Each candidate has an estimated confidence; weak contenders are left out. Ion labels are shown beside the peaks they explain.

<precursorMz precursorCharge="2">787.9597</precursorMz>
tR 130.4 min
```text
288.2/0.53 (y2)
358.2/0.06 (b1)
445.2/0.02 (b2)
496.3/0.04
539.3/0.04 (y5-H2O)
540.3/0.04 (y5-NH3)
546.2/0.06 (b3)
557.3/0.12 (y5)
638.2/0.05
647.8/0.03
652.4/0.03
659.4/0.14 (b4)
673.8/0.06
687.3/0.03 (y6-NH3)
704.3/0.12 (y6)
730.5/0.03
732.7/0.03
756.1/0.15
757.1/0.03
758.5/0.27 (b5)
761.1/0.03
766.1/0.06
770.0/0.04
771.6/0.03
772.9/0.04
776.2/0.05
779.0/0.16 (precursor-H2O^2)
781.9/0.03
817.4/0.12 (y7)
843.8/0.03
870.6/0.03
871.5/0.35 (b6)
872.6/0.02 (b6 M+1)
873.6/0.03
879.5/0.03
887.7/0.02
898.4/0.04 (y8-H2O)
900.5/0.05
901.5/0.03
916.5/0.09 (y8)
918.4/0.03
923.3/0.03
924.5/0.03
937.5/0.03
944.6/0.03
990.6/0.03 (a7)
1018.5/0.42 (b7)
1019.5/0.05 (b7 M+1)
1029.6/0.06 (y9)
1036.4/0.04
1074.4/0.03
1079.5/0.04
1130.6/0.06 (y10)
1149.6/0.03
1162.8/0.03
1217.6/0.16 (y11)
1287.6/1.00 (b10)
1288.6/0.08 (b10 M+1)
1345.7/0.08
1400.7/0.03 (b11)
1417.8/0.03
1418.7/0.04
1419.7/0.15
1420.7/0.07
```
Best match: (+229.16)-QSTLVLFPGDLR
ID confidence: high
PTMs: a TMT 6/10/11-plex tag on the N-terminus | Formula: C69[13C]4H120N17[15N]O20 | Calculated monoisotopic mass: 1573.9031 Da | Intensity explained: 72% | From protein: Matrix metalloproteinase-9 (MMP9, P14780) | Position in protein: 25-36 | Protein's organism: Homo sapiens | Precursor neutral mass: 1573.905 Da

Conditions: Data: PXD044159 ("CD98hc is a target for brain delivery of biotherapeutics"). Sample origin: Homo sapiens. The sample was digested using trypsin. Instrument and fragmentation method: Orbitrap Fusion, CID. Expect fragment mass errors of up to 0.5 m/z.